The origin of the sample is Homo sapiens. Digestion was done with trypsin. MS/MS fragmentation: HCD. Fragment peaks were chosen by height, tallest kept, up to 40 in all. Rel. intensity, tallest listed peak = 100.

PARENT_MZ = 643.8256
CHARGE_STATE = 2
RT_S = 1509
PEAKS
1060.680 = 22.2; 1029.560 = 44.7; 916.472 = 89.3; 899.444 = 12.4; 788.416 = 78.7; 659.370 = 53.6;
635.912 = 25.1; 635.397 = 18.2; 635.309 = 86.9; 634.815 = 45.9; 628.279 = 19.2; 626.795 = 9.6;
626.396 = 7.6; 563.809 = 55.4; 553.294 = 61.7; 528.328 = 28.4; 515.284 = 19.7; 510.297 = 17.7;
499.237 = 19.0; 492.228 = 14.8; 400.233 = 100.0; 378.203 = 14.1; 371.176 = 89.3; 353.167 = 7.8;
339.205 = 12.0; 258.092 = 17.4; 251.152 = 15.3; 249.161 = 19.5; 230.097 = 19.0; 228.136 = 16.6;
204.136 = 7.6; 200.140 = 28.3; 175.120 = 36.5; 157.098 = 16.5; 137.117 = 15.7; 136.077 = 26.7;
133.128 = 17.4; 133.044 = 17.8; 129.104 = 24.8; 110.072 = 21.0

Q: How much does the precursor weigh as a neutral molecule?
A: 1285.637 Da, calculated as (m/z − 1.00728) × 2.

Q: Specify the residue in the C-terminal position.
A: The residue is arginine (R).

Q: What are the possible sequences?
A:
- C[+57.0215]PLQEMKPQR, near certain, 99%

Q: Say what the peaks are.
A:
175.120  y1
400.233  y3
528.328  y4
659.370  y5
788.416  y6
916.472  y7
1029.560  y8
515.284  y8^2
563.809  y9^2
258.092  b2
371.176  b3
499.237  b4
628.279  b5
899.444  y7-NH3
353.167  b3-H2O
133.044  a1
230.097  a2
634.815  prec-H2O^2
635.309  prec-NH3^2
339.205  internal PLQ

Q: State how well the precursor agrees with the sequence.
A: We calculate m/z 643.8208, so the error is +7.4 ppm.

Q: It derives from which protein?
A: ATP-dependent RNA helicase DDX55 (DDX55, Q8NHQ9), residues 389 to 398.

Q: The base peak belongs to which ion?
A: The ion observed at m/z 400.233 is y3. It represents the last 3 residues (PQR), charge 1+.

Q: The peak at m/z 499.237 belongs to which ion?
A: Peak at m/z 499.237, assigned b4: the first 4 residues (CPLQ), charge 1+.